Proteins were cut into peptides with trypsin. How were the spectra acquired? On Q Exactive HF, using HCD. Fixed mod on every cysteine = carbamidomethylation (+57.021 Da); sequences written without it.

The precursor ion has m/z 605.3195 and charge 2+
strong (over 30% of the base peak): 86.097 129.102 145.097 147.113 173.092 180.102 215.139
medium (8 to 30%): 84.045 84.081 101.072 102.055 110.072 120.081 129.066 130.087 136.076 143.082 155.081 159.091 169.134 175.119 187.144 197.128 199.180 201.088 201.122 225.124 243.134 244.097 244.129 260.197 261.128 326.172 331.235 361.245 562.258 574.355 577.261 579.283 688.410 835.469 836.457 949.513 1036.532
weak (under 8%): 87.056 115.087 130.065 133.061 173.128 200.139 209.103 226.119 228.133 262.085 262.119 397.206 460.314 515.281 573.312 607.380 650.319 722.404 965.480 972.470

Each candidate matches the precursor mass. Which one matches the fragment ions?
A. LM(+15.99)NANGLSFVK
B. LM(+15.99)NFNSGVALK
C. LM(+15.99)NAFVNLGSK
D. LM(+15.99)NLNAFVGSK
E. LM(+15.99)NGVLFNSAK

Selected: B, LM(+15.99)NFNSGVALK. Matched b and y ions per candidate: 4 for A, 7 for B, 4 for C, 4 for D and 4 for E.

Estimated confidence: secure
Peak labels: [(84.081, "immonium K-NH3"), (86.097, "immonium L/I"), (87.056, "immonium N"), (120.081, "immonium F"), (129.102, "y1-H2O"), (130.087, "y1-NH3"), (147.113, "y1"), (197.128, "b2-CH4SO"), (228.133, "int(GVA)"), (260.197, "y2"), (261.128, "b2"), (331.235, "y3"), (574.355, "y6"), (835.469, "y8"), (949.513, "y9")]
Probably mixed in: TAAENDFVTLK [z=2] - b2 173.092, b3 244.129, y3 361.245, y4 460.314, y5 607.380, y7 836.457, y9 1036.532